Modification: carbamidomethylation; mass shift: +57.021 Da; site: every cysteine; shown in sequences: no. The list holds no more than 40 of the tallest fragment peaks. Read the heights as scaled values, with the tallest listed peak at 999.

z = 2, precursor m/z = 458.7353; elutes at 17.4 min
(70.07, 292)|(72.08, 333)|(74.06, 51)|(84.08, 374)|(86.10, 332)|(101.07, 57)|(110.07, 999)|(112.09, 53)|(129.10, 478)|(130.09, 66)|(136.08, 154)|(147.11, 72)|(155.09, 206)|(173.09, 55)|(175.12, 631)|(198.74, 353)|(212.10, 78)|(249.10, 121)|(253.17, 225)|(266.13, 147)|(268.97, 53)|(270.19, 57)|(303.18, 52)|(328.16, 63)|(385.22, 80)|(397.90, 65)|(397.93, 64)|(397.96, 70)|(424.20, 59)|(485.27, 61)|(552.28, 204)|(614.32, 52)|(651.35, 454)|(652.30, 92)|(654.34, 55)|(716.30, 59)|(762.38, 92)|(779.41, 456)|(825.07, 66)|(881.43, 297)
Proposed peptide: HQVYVDR
Probability: 0.99
Modified residues: none | Formula: C40H61N13O12 | Monoisotopic mass: 915.4563 Da | Error: -0.2 ppm | Backbone bonds with an ion: 4 of 6 | Observed mass: 915.456 Da | Residues whose order the peaks leave open: Y4-D6
Peak annotations:
175.12 → y1+
552.28 → y4+
651.35 → y5+
779.41 → y6+
266.13 → b2+
762.38 → y6-NH3+
249.10 → b2-NH3+
72.08 → imm V
101.07 → imm Q
110.07 → imm H
112.09 → imm R-NH3
136.08 → imm Y

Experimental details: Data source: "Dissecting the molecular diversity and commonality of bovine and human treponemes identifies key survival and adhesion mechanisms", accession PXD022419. Sample conditions: organism: Treponema phagedenis; material: cell pellet. Digestion of the proteins employed trypsin. Instrument for these spectra: Q Exactive.